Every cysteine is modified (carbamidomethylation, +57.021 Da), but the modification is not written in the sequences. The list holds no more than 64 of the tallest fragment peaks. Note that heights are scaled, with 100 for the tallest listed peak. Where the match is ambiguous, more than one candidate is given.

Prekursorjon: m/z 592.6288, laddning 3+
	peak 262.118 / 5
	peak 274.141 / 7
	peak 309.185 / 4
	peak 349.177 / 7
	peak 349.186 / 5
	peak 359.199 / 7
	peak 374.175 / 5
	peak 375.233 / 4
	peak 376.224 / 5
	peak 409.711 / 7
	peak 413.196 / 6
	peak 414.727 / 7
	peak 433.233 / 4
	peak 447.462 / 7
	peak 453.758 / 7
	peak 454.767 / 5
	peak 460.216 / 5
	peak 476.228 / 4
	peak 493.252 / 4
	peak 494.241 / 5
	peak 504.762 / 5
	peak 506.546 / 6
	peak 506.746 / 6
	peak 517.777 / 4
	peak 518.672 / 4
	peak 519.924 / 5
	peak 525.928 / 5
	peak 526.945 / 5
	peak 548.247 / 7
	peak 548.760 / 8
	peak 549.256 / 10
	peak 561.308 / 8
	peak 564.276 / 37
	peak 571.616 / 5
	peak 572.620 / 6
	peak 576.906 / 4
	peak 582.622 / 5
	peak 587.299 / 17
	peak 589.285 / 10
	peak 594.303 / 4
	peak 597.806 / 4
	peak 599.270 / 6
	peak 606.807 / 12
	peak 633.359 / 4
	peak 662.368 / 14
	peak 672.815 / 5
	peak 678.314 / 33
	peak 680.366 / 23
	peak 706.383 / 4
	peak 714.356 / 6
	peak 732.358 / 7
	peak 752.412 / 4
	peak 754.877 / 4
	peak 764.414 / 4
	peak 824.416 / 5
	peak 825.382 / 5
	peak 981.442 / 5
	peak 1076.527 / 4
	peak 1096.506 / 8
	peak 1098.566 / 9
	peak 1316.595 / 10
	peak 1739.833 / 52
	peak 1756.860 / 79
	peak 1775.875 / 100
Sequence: EAIKHTPSSFNSQSSR
Confidence: probable, 90%
Other candidates: -
Modifications: none; Calculated monoisotopic mass: 1774.8598 Da; Precursor mass error: +2.7 ppm; Intensity explained: 45%; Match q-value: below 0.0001; Order taken from the database: E1-H5, P7-S9, S12-Q13, S14-R16
Peak assignments:
* 349.186 = y3 +SSR
* 564.276 = y5 +SQ
* 678.314 = y6 +N
* 825.382 = y7 +F
* 413.196 = y7++
* 1096.506 = y10 +PSS
* 548.760 = y10++
* 599.270 = y11++ +T
* 680.366 = b6
* 1098.566 = b10
* 606.807 = b11++ +N
* 714.356 = b13++ +SQ
* 460.216 = y4-NH3
* 981.442 = y9-H2O
* 1316.595 = y12-H2O
* 561.308 = b5-H2O
* 662.368 = b6-H2O
* 597.806 = b11-H2O++
* 1775.875 = parent

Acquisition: The sample was obtained from Brucella abortus. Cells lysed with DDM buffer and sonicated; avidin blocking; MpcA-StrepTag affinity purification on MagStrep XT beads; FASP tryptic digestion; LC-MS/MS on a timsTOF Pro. Recorded for this sample: material: cell lysate; extract: Strep-tag affinity pull-down of MpcA (MagStrep XT beads). The protease here was trypsin. The peptides were measured on timsTOF Pro.